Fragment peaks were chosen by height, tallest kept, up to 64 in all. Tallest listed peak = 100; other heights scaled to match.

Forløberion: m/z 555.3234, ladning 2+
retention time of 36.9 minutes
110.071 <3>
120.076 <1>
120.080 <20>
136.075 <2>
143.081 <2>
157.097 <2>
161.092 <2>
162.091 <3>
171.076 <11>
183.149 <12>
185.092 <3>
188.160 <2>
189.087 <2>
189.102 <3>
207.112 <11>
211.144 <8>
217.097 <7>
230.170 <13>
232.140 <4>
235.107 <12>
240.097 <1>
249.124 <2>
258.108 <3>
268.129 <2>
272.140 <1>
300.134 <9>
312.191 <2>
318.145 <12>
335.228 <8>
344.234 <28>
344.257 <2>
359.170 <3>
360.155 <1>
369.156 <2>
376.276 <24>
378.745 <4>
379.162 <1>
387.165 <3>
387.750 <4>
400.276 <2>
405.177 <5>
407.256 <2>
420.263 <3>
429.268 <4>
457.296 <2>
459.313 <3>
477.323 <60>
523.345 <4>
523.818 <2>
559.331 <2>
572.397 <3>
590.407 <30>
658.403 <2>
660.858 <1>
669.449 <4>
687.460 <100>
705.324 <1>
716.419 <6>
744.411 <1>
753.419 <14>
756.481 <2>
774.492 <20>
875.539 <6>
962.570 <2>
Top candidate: FSTSPLTK[+229.1629] [0.99]
PTMs: a TMT 6/10/11-plex tag on K8 | Chemical formula: C48[13C]4H85N10[15N]O15 | Error: -0.8 ppm | Matched intensity: 83% | Bond coverage: 7 of 7 | Organism: Felis catus | Measured neutral mass: 1108.632 Da
Labelled peaks: imm(F) 120.08, int SP-28 157.10, int ST-28 161.09, int ST-18 171.08, int PL-28 183.15, int SP 185.09, int ST 189.09, a2 207.11, int PL 211.14, b2-18 217.10, cleaved tag 230.17, b2 235.11, int PLT 312.19, b3-18 318.15, y4-18^2 335.23, y4^2 344.23, y1 376.28, y5-18^2 378.75, y5^2 387.75, b4-18 405.18, y6-18^2 429.27, y2-18 459.31, y2 477.32, y3-18 572.40, y3 590.41, y4-18 669.45, y4 687.46, y5-18 756.48, y5 774.49, y6 875.54, y7 962.57

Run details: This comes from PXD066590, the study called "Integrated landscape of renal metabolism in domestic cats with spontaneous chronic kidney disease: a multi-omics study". Sample species: Felis catus. Recorded for this sample: material: kidney medulla. Enzyme: trypsin. The data come from Orbitrap Fusion Lumos.